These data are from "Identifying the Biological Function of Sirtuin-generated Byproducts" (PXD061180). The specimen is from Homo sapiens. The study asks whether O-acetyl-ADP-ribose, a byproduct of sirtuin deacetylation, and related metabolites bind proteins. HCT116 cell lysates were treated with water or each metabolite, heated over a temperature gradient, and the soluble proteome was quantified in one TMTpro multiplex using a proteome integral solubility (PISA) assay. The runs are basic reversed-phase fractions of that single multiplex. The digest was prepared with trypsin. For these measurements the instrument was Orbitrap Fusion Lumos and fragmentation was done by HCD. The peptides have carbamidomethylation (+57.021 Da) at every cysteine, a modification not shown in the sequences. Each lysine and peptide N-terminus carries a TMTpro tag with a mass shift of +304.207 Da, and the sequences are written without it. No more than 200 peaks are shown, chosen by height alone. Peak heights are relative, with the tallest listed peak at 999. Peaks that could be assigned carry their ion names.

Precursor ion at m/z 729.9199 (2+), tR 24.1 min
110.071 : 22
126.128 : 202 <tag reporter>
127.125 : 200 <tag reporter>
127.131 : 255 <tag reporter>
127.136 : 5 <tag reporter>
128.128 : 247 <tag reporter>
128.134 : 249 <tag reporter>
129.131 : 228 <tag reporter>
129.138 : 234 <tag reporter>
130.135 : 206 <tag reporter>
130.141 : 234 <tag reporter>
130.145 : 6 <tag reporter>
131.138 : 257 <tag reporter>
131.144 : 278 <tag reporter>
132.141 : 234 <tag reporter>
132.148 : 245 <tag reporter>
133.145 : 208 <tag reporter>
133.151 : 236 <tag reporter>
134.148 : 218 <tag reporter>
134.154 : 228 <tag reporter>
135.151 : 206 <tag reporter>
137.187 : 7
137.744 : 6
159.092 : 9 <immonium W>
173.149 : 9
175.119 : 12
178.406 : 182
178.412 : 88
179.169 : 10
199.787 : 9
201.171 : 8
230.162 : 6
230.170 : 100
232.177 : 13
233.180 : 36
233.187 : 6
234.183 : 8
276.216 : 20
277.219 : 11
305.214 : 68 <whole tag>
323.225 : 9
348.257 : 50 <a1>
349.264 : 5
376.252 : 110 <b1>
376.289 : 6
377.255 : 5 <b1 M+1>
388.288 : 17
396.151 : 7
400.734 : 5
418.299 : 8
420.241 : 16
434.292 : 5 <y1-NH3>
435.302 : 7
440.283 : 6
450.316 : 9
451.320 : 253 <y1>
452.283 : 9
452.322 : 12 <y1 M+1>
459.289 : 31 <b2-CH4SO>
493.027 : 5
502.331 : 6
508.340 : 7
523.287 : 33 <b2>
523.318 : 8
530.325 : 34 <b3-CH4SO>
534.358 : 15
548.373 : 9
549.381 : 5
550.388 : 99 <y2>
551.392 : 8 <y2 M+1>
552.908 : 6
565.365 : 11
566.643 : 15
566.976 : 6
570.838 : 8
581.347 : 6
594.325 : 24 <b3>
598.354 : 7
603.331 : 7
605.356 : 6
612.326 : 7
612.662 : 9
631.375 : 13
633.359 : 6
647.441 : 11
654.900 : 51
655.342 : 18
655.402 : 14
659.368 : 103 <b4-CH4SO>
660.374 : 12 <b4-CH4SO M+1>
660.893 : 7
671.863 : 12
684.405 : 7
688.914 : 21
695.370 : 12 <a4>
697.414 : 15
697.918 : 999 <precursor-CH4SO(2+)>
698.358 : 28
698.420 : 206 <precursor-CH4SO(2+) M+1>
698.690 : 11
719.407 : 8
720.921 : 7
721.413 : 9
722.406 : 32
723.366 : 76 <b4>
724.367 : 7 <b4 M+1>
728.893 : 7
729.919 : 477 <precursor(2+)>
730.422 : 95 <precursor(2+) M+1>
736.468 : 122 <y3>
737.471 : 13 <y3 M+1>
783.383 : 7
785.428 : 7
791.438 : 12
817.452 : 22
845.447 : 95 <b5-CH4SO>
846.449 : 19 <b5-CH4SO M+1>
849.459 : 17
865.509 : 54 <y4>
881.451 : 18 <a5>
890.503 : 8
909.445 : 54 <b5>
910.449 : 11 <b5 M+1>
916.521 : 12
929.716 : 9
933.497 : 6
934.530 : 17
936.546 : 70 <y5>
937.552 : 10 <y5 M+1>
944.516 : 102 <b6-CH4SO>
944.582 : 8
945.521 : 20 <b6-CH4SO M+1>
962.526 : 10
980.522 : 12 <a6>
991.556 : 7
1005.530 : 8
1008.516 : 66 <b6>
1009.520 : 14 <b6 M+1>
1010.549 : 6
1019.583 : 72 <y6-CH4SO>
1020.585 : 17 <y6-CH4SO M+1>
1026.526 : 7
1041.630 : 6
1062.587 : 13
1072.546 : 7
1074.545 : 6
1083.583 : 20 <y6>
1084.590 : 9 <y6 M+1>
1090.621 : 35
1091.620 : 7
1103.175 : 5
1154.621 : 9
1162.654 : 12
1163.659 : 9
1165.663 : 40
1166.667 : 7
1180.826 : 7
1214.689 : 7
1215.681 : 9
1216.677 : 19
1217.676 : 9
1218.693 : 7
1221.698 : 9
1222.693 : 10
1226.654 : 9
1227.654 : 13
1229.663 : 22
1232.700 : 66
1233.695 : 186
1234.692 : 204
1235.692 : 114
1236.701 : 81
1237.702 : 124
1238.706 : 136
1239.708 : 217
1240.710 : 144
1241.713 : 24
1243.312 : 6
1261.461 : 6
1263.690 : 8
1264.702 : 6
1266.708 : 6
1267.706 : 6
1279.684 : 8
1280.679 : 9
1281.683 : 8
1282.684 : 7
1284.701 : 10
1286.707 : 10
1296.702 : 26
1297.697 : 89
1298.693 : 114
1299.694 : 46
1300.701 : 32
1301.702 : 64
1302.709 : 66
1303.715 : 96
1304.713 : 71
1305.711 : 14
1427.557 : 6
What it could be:
1) AM[+15.9949]AEWVK (confidence 0.99)
Modifications: oxidation on M2
Theoretical neutral mass: 1457.8198 Da
Precursor mass error: +3.8 ppm
Cleavages seen: 6 of 6
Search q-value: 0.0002
From protein: Splicing regulator SDE2 (SDE2, Q6IQ49)
Protein positions: 117-123
Taxon: Homo sapiens
Precursor neutral mass: 1457.825 Da